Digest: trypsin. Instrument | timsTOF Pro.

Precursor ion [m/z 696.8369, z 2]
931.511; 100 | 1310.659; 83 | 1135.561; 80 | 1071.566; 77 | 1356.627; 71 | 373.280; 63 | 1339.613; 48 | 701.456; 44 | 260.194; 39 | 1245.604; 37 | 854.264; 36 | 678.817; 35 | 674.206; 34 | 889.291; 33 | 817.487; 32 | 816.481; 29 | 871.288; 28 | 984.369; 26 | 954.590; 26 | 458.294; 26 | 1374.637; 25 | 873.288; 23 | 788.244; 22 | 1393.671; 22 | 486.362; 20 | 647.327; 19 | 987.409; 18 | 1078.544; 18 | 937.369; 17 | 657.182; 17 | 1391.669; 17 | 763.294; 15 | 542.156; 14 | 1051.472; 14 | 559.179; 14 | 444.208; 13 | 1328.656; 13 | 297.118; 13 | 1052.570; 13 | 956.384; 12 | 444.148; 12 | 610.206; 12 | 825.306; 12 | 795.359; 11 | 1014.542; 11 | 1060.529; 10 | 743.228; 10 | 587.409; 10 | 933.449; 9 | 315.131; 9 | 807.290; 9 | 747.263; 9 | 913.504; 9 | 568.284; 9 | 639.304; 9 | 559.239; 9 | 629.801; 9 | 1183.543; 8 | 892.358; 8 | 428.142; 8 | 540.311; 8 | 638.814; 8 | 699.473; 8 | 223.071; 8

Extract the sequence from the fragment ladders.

Neutral precursor mass: 1391.659 Da, from m/z 696.8369 at charge 2+.

The y-ion series, read from the C-terminus, with a start of 19.018 (water plus a proton):
y2 260.194: +241.176 = tentatively K + L/I, order unknown
y3 373.280: +113.086 = L/I
y4 486.362: +113.082 = L/I
y5 587.409: +101.047 = T
y6 701.456: +114.047 = N
y7 816.481: +115.025 = D
y8 931.511: +115.030 = D
y9 1078.544: +147.033 = M(+15.99)
y10 1135.561: +57.017 = G
The whole peptide (MH+) lies 257.11 above the last y ion, matching tentatively A + W, or E + Q, order unknown

From these steps alone: (257.11 Da)GM(ox)DDNTLL(241.176 Da). Mass does not tell L from I, so L stands for either.

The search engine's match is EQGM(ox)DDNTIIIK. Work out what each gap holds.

EQ weighs 257.101, for the gap of 257.11.
IK weighs 241.179, for the gap of 241.176.
The whole peptide comes to 1391.660 Da, against 1391.659 measured.

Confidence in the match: 0.99
Fragment matches: y2 260.194 | b3-H2O 297.118 | b3 315.131 | y3 373.280 | b4-H2O 444.148 | int(DNTI) 444.208 | y4 486.362 | b5-H2O 559.179 | y10++ 568.284 | y5 587.409 | b6-H2O 674.206 | y6 701.456 | b7-H2O 788.244 | y7 816.481 | b8-H2O 889.291 | y8-H2O 913.504 | y8 931.511 | y9-CH4SO 1014.542 | y9-H2O 1060.529 | y10-CH4SO 1071.566 | y9 1078.544 | y10 1135.561 | y11-H2O 1245.604